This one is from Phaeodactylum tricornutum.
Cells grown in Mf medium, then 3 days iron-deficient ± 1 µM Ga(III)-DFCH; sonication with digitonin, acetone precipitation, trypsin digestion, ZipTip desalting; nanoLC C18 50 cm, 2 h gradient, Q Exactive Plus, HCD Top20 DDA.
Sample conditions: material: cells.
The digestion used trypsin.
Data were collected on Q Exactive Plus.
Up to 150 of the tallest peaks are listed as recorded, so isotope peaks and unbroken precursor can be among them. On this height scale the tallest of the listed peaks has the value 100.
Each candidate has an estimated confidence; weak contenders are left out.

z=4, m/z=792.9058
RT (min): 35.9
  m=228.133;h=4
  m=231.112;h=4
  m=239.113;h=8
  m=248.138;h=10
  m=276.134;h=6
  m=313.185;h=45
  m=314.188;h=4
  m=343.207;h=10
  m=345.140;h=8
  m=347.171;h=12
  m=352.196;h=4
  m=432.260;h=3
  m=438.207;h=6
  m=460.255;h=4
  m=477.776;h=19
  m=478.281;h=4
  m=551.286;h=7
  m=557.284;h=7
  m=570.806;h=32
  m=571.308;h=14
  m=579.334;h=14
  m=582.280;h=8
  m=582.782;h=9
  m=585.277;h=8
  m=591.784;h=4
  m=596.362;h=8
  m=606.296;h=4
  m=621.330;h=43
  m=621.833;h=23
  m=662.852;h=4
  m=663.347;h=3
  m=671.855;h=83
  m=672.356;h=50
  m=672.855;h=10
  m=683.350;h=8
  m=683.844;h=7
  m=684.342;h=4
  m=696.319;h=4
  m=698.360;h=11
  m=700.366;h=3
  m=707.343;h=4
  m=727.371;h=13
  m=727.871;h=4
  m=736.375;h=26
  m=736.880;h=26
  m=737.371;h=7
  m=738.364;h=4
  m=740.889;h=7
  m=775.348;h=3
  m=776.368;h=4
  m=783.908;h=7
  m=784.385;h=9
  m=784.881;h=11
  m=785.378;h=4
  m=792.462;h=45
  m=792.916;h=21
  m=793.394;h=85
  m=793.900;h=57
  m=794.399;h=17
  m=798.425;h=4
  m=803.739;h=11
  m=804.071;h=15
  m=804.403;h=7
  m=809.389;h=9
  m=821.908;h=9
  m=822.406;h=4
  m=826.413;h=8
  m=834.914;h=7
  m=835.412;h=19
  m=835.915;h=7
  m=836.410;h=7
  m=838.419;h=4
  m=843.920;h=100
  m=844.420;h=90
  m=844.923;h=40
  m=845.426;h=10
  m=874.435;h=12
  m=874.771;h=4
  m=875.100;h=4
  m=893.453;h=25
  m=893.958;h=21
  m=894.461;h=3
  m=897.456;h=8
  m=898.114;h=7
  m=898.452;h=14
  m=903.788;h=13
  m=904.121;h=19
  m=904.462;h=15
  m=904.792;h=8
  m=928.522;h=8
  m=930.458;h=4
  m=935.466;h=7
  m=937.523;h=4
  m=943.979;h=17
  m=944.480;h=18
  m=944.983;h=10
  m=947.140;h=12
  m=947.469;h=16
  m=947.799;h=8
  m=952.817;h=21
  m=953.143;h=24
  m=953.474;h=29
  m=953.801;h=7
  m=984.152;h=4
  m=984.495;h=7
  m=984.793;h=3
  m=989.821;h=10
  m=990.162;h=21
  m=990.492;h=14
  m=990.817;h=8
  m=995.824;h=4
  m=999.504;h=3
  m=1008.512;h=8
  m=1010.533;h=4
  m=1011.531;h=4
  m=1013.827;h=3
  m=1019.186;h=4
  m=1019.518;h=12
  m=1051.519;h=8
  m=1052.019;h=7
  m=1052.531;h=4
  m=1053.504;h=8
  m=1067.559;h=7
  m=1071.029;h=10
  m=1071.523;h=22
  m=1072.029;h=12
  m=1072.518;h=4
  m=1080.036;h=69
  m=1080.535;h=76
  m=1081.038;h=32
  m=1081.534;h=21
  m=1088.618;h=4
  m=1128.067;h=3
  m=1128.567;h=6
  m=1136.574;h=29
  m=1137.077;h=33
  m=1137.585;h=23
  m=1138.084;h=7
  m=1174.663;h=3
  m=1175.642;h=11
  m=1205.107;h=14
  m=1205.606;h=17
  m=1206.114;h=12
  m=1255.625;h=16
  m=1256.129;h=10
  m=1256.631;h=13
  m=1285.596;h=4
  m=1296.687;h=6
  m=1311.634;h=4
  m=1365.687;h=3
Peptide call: LAQFAQTHIGSQTVTNETTGESATVPRPAR
Chance of being right: 99%
Modified residues: none
Elemental formula: C134H218N42O47
Monoisotopic mass: 3167.5960 Da
Error: -0.6 ppm
Intensity explained: 72%
Bond coverage: 18 of 29
Source protein: Bifunctional 6-phosphofructo-2-kinase (PF2K1, B7FPH5)
Residues: 300-329
Precursor neutral mass: 3167.594 Da
Matched peaks:
ion	m/z
y3	343.207
y5	596.362
y9^2	477.776
y11^2	570.806
y12^2	621.330
y13^2	671.855
y14^2	736.375
y16^2	843.920
y17^2	893.453
y18^2	943.979
y20^2	1051.519
y21^2	1080.036
y22^2	1136.574
y23^2	1205.107
y23^3	803.739
y24^2	1255.625
y26^3	903.788
y27^3	952.817
y29^3	1019.186
b3	313.185
b4	460.255
b8	897.456
b9	1010.533
b10	1067.559
y5-NH3	579.334
y9-NH3	937.523
y13-H2O^2	662.852
y14-H2O^2	727.371
y15-H2O^2	784.385
y15-NH3^2	784.881
y16-H2O^2	834.914
y16-NH3^2	835.412
y18-NH3^2	935.466
y19-NH3^2	999.504
y21-H2O^2	1071.029
y21-NH3^2	1071.523
y22-NH3^2	1128.067
b13-H2O	1365.687
b13-H2O^2	683.350
a4	432.260
int. TH	239.113
int. QF-CO	248.138
int. QF	276.134
int. TNE	345.140
int. AQF	347.171
int. THI	352.196
int. AQTH	438.207
b3 M+1	314.188
y9^2 M+1	478.281
y11^2 M+1	571.308
y12^2 M+1	621.833
y13^2 M+1	672.356
y13^2 M+2	672.855
y14-H2O^2 M+1	727.871
y14^2 M+1	736.880
y15-NH3^2 M+1	785.378
y23^3 M+1	804.071
y23^3 M+2	804.403
y16-NH3^2 M+1	835.915
y16-NH3^2 M+2	836.410
y16^2 M+1	844.420
y16^2 M+2	844.923
y16^2 M+3	845.426
y17^2 M+1	893.958
y17^2 M+2	894.461
y26^3 M+1	904.121
y26^3 M+2	904.462
y26^3 M+3	904.792
y18^2 M+1	944.480
y18^2 M+2	944.983
y27^3 M+1	953.143
y27^3 M+2	953.474
y27^3 M+3	953.801
b9 M+1	1011.531
y29^3 M+1	1019.518
y20^2 M+1	1052.019
y21-NH3^2 M+1	1072.029
y21^2 M+1	1080.535
y21^2 M+2	1081.038
y21^2 M+3	1081.534
y22-NH3^2 M+1	1128.567
y22^2 M+1	1137.077
y22^2 M+2	1137.585
y22^2 M+3	1138.084
y23^2 M+1	1205.606
y23^2 M+2	1206.114
y24^2 M+1	1256.129
y24^2 M+2	1256.631